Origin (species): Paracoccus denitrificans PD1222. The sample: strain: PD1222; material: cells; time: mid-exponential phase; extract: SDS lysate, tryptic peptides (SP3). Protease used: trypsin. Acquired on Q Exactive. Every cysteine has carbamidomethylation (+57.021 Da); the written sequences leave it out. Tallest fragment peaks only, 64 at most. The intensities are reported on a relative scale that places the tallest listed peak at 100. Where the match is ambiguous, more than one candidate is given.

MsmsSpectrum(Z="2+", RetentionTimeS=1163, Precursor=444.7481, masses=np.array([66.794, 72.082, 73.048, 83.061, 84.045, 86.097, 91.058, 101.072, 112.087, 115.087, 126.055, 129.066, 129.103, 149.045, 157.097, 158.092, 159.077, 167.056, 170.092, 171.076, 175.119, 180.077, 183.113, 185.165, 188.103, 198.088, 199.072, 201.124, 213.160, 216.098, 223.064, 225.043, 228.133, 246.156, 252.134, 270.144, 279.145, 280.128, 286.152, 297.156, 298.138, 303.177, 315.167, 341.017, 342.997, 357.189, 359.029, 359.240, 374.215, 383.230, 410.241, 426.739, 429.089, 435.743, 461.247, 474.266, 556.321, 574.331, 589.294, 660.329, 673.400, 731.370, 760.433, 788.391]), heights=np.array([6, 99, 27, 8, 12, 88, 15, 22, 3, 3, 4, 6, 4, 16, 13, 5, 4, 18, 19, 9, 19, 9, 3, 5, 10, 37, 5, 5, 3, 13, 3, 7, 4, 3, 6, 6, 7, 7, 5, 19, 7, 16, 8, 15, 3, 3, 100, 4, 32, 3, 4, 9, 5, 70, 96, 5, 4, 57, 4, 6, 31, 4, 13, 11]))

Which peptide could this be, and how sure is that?
QSVLSAGAR (99%)

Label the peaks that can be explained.
175.119 y1; 246.156 y2; 303.177 y3; 374.215 y4; 461.247 y5; 574.331 y6; 673.400 y7; 760.433 y8; 216.098 b2; 315.167 b3; 158.092 y1-NH3; 286.152 y3-NH3; 357.189 y4-NH3; 556.321 y6-H2O; 198.088 b2-H2O; 199.072 b2-NH3; 297.156 b3-H2O; 298.138 b3-NH3; 410.241 b4-H2O; 101.072 a1; 188.103 a2; 435.743 prec-H2O^2; 129.066 int(AG); 159.077 int(SA); 183.113 int(LS-H2O); 185.165 int(VL-CO); 201.124 int(LS); 213.160 int(VL); 72.082 immonium V; 84.045 immonium Q-NH3; 86.097 immonium L/I; 112.087 immonium R-NH3